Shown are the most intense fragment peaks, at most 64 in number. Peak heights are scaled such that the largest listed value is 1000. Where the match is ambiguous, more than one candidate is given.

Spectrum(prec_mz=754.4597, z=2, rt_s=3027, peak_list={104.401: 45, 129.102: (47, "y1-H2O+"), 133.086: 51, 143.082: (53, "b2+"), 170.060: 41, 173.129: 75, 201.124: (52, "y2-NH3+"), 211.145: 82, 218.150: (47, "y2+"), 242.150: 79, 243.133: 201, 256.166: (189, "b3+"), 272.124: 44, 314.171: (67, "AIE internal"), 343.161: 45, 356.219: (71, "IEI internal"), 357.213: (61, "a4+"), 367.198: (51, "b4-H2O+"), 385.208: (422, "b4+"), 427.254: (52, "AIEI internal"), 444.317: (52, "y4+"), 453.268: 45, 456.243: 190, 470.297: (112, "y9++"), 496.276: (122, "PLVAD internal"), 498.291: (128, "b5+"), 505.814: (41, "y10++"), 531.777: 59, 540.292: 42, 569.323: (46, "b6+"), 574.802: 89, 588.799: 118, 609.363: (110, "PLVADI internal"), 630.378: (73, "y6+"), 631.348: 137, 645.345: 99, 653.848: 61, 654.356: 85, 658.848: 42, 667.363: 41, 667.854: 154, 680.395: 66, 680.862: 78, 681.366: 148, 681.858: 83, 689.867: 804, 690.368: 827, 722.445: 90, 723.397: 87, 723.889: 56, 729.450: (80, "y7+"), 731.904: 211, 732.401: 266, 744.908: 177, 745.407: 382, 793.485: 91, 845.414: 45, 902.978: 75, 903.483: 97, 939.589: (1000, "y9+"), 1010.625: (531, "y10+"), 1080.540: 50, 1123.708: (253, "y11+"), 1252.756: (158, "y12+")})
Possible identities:
#1 AAIEIAPLVADIIAK [almost certain, 99%]
Chemical formula: C70H122N16O20
Monoisotopic mass: 1506.9021 Da
Precursor error: +1.8 ppm
Intensity explained: 41%
Bond coverage: 9 of 14
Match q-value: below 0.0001
Protein's organism: Cellulophaga lytica
Precursor neutral mass: 1506.905 Da
Order taken from the database: P7-L8, A10-D11, A14-K15

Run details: The study covers Cellulophaga lytica and Pseudosulfitobacter pseudonitzschiae. The digesting enzyme was trypsin. Instrument: Orbitrap Exploris 480, HCD.